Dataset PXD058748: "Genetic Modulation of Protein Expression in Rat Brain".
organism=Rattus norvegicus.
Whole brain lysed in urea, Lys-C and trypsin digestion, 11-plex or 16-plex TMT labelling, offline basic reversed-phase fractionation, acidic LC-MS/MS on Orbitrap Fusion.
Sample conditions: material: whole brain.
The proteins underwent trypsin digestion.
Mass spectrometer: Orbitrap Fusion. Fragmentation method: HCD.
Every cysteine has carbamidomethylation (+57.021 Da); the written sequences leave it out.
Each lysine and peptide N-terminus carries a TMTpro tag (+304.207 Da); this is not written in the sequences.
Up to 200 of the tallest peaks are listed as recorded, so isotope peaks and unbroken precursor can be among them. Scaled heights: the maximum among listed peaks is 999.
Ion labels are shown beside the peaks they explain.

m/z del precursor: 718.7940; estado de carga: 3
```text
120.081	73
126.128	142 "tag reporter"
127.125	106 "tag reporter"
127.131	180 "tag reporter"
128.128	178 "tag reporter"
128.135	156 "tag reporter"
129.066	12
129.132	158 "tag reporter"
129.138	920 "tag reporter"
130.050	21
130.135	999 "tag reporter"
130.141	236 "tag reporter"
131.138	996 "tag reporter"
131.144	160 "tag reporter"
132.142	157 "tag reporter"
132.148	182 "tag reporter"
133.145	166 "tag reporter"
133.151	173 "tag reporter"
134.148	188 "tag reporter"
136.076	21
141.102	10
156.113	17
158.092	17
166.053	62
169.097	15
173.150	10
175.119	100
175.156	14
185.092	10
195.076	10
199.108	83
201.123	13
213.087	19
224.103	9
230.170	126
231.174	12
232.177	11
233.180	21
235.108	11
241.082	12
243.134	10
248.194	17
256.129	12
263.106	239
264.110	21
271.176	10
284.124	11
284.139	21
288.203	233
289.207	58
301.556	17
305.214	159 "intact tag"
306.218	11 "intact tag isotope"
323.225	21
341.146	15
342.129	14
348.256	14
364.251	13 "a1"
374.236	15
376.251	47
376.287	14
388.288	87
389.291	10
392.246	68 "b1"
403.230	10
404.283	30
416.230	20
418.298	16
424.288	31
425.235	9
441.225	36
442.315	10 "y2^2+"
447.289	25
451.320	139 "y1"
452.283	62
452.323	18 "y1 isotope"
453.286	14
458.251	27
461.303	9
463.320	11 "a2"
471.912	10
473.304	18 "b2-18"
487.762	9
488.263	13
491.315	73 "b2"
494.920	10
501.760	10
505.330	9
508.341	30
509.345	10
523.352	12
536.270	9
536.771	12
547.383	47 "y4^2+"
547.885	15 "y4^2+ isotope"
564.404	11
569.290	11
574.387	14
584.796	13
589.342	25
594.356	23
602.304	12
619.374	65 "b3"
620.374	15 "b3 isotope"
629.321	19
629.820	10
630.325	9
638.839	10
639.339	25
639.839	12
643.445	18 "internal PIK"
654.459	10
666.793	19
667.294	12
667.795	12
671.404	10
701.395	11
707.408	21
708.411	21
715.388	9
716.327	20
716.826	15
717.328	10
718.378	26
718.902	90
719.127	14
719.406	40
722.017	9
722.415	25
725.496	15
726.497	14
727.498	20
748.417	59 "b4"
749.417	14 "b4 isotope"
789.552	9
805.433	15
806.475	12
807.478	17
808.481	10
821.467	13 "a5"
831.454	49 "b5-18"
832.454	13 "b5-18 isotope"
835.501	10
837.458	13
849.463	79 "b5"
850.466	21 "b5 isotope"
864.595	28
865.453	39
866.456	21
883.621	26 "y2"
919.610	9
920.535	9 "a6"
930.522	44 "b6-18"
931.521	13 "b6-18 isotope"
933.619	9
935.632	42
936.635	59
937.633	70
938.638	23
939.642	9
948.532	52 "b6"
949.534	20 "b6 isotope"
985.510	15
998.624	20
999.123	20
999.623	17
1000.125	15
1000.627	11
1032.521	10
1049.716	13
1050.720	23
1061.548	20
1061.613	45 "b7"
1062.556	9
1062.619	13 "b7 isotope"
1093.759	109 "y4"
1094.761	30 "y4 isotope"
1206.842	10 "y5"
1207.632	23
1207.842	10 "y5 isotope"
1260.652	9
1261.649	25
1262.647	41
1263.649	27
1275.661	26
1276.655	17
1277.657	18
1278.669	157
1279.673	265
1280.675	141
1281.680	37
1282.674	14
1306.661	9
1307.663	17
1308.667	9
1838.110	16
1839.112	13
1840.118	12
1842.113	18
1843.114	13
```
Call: SVQETVLPIKK [confident, 99%]
Molecular formula: C80[13C]21H175N17[15N]6O26
Monoisotopic mass: 2153.3605 Da
Precursor mass error: -0.2 ppm
Share of listed intensity explained: 61%
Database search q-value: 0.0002
Protein's organism: Rattus norvegicus
Residues the ladder does not order: P8-I9
Likely also present: VTMAVPEDLR/2 at m/z 717.90, with 175.119 y1, 288.203 y2, 403.230 y3, 505.330 b2, 629.321 y5, 707.408 b4, 806.475 b5